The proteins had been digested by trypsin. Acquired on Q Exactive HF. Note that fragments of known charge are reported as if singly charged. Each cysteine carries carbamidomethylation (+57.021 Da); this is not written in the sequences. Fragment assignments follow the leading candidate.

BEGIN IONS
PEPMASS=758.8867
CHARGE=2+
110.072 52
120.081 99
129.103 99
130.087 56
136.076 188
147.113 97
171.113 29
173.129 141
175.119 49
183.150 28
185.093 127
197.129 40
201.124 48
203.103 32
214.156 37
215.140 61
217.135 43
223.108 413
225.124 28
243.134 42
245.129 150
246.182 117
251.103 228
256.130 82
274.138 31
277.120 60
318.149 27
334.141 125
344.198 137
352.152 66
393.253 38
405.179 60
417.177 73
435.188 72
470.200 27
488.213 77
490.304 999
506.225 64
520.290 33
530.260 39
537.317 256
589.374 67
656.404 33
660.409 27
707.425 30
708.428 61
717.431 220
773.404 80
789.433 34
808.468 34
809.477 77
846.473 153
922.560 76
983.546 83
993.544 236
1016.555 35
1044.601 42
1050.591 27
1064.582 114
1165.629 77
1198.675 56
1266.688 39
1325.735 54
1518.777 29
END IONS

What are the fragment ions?
y1 = 147.113; y2 = 246.182; y3 = 393.253; y4 = 490.304; y5 = 589.374; y6 = 660.409; y7 = 717.431; y8 = 846.473; y9 = 993.544; y10 = 1064.582; y11 = 1165.629; y12 = 1266.688; b2 = 251.103; b3 = 352.152; y1-H2O = 129.103; y1-NH3 = 130.087; b3-H2O = 334.141; b4-H2O = 435.188; b5-H2O = 506.225; a2 = 223.108; int AV = 171.113; int TT-H2O = 185.093; int VP = 197.129; int TT = 203.103; int PF-CO = 217.135; int PF = 245.129; int TTA-H2O = 256.130; int TTA = 274.138; int FE = 277.120; int VPF = 344.198; int AFEG = 405.179; immonium F = 120.081; immonium Y = 136.076

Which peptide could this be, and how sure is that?
SYTTAFEGAVPFVK - 99%

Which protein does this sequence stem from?
UvrABC system protein A (uvrA4, A0ABY3Z8P0), residues 434 to 447.